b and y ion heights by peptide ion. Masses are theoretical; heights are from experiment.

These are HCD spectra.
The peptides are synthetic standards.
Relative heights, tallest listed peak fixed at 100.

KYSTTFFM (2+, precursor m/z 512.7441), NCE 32
150.058:100.0 "y1" | 292.166:18.0 "b2" | 297.127:57.0 "y2" | 379.198:10.0 "b3" | 480.245:4.0 "b4" | 581.293:18.0 "b5" | 728.361:58.0 "b6" | 875.430:14.0 "b7"

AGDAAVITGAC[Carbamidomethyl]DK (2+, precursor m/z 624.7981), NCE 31
129.066:6.0 "b2" | 147.113:2.0 "y1" | 244.093:48.0 "b3" | 262.140:5.0 "y2" | 315.130:29.0 "b4" | 386.167:43.0 "b5" | 422.170:16.0 "y3" | 485.235:23.0 "b6"
493.208:7.0 "y4" | 550.229:36.0 "y5" | 598.320:3.0 "b7" | 651.277:69.0 "y6" | 699.367:1.0 "b8" | 764.361:100.0 "y7" | 863.429:66.0 "y8" | 934.466:37.0 "y9"
1005.503:8.0 "y10" | 1120.530:2.0 "y11" | 1177.552:1.0 "y12"

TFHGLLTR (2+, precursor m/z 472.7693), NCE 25
175.119:2.0 "y1" | 249.123:4.0 "b2" | 276.167:1.0 "y2" | 348.711:100.0 "y6^2" | 386.182:16.0 "b3" | 389.251:4.0 "y3" | 422.245:8.0 "y7^2" | 443.204:2.0 "b4"
502.335:4.0 "y4" | 556.288:2.0 "b5" | 559.356:37.0 "y5" | 696.415:24.0 "y6"